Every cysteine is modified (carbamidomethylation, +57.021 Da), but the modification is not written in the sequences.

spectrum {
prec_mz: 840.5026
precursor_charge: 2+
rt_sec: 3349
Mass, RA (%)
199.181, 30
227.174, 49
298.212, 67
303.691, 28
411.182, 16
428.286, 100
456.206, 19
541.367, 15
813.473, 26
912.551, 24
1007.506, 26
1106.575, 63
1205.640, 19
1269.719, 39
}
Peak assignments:
a2	199.18
b2	227.17
b3	298.21
y4	428.29
y5	541.37
y8	813.47
y9	912.55
y12	1269.72
Proposed sequence: LLAIDELVSQGLPLAK
How sure: very likely, 90%
Monoisotopic mass: 1678.9869 Da; Mass error: +2.2 ppm; Backbone bonds with an ion: 7 of 15; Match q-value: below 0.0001; Protein match: Uncharacterized protein (RAM_47325, A0A9R0P8Q7); Measured neutral mass: 1678.991 Da

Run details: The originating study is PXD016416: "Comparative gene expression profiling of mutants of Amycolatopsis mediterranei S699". The sample was sourced from Amycolatopsis mediterranei S699. The sample: material: cells. Digestion protease: trypsin. Acquisition was done on Q Exactive.